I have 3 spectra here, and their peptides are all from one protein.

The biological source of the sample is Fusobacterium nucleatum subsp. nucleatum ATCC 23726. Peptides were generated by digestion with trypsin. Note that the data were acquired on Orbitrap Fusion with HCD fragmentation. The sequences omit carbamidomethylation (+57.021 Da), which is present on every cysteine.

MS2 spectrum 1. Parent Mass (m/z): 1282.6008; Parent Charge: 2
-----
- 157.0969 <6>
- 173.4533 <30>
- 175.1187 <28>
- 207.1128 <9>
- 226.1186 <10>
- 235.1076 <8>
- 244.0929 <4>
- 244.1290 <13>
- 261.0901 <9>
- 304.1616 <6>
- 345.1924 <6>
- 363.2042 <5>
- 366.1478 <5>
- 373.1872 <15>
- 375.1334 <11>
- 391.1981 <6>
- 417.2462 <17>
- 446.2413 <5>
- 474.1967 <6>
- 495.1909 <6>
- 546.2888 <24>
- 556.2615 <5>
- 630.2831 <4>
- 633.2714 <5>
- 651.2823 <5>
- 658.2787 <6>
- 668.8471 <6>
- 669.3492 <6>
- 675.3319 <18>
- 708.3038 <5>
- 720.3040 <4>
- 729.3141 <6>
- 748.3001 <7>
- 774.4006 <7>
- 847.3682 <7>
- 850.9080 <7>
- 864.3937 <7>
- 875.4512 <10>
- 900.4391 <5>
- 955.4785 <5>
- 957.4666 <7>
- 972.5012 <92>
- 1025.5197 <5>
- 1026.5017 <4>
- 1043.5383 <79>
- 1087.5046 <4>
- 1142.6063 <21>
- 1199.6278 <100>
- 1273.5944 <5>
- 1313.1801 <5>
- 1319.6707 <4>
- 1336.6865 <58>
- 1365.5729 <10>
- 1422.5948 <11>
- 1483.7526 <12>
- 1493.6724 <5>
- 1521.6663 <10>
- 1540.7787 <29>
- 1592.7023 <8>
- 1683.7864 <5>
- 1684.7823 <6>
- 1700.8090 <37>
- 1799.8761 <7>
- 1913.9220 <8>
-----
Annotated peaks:
  175.12 y1
  304.16 y2
  417.25 y3
  546.29 y4
  675.33 y5
  774.40 y6
  875.45 y7
  972.50 y8
  1043.54 y9
  1142.61 y10
  1199.63 y11
  1336.69 y12
  668.85 y12++
  1483.75 y13
  1540.78 y14
  1700.81 y15
  850.91 y15++
  1799.88 y16
  900.44 y16++
  1913.92 y17
  957.47 y17++
  1087.50 y19++
  157.10 b2
  244.13 b3
  391.20 b4
  651.28 b6
  864.39 b8
  1365.57 b12
  1422.59 b13
  1521.67 b14
  1592.70 b15
  955.48 y8-NH3
  1025.52 y9-H2O
  1319.67 y12-NH3
  1683.79 y15-NH3
  226.12 b3-H2O
  373.19 b4-H2O
  633.27 b6-H2O
  748.30 b7-NH3
  847.37 b8-NH3
  363.20 a4
  1493.67 a14
  1273.59 parent-H2O++
  207.11 int(SF-CO)
  235.11 int(SF)
  244.09 int(EN)
  261.09 int(ME)
  366.15 int(SFM)
  375.13 int(MEN)
  495.19 int(SFME)
  556.26 int(PTVEE)
  669.35 int(PTVEEL)
  1684.78 y15-NH3 isotope
Best hit: GVSFMENVCGFHGVAPTVEELER
Chance of being right: 0.99
Also possible: none

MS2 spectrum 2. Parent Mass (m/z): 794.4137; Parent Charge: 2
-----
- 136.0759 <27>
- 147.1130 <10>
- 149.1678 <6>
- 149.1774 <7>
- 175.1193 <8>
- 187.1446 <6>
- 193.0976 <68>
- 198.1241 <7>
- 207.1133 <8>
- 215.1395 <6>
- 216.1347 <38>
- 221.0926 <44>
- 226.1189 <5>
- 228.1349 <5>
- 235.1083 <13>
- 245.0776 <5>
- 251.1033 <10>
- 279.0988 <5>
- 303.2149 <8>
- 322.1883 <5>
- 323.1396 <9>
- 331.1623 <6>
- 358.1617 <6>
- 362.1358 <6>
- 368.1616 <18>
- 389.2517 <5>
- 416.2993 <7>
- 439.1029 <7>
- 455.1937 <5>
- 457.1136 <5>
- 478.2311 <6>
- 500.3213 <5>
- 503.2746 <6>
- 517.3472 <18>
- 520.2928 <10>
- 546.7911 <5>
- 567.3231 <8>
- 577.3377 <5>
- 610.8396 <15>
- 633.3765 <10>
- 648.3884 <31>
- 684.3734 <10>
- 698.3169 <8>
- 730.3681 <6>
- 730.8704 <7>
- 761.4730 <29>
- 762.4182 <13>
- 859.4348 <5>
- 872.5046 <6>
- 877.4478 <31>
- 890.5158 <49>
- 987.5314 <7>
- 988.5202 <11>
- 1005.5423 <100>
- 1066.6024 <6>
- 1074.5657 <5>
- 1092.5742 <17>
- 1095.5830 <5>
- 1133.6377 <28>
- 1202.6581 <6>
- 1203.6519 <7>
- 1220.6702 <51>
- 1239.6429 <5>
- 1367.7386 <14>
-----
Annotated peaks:
  147.11 y1
  303.21 y2
  416.30 y3
  517.35 y4
  648.39 y5
  761.47 y6
  890.52 y7
  1005.54 y8
  503.27 y8++
  1133.64 y9
  567.32 y9++
  1220.67 y10
  610.84 y10++
  1367.74 y11
  684.37 y11++
  221.09 b2
  368.16 b3
  455.19 b4
  698.32 b6
  500.32 y4-NH3
  872.50 y7-H2O
  987.53 y8-H2O
  988.52 y8-NH3
  1202.66 y10-H2O
  1203.65 y10-NH3
  193.10 a2
  187.14 int(TL-CO)
  198.12 int(SK-H2O)
  207.11 int(FS-CO)
  215.14 int(TL)
  216.13 int(SK)
  235.11 int(FS)
  245.08 int(DE)
  331.16 int(SKD)
  358.16 int(DEL)
  478.23 int(FSKD)
  136.08 imm. Y
Best hit: GYFSKDELMTLRK
Chance of being right: 0.99
Also possible: none

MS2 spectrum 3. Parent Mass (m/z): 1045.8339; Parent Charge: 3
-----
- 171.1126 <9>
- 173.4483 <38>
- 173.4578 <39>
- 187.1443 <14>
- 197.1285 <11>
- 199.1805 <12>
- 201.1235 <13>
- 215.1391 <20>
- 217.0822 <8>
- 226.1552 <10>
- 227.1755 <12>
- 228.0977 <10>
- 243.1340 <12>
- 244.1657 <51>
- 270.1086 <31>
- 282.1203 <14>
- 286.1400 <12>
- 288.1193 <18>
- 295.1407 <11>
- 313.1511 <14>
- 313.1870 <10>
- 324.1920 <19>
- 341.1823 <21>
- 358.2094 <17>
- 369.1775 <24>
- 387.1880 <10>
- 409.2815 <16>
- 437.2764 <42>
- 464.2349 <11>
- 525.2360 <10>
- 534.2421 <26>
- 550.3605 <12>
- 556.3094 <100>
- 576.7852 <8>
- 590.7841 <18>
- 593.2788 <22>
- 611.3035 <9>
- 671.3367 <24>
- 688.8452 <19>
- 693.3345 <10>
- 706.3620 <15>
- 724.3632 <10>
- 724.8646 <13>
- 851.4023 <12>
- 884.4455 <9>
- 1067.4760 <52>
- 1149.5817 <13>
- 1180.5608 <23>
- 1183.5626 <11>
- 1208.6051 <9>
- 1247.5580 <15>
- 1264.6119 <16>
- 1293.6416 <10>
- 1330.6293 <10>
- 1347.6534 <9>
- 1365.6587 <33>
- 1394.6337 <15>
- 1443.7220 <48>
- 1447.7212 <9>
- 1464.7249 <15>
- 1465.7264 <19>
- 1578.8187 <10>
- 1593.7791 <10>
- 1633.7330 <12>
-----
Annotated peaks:
  244.17 y2
  358.21 y3
  556.31 y5
  671.34 y6
  884.45 y8
  1247.56 y11
  1394.63 y12
  282.12 b3
  693.33 b8
  851.40 b10
  1067.48 b12
  534.24 b12++
  1180.56 b13
  590.78 b13++
  1293.64 b14
  1465.73 b16
  1578.82 b17
  1183.56 b23++
  226.16 y2-H2O
  341.18 y3-NH3
  1330.63 y12-CH4SO
  525.24 b12-H2O++
  688.85 b15-H2O++
  1447.72 b16-H2O
  724.36 b16-H2O++
  187.14 int(LT-CO)
  197.13 int(LT-H2O)
  199.18 int(IL-CO)
  201.12 int(SL)
  215.14 int(LT)
  217.08 int(TD)
  227.18 int(IL)
  270.11 int(ATD-H2O)
  288.12 int(ATD)
  295.14 int(PTN-H2O)
  313.15 int(PTN)
  724.86 b16-H2O++ isotope
Best hit: SGHPGGSLSATDILTALYFSEM(ox)NVDPTNPK
Chance of being right: 0.99
Also possible: none

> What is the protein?
Transketolase, thiamine diphosphate binding domain protein (tkt, D5RFZ0).

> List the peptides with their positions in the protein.
SGHPGGSLSATDILTALYFSEMNVDPTNPK (27-56), GYFSKDELMTLRK (82-94), GVSFMENVCGFHGVAPTVEELER (242-264).

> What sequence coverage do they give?
24%, that is 66 of 270 residues.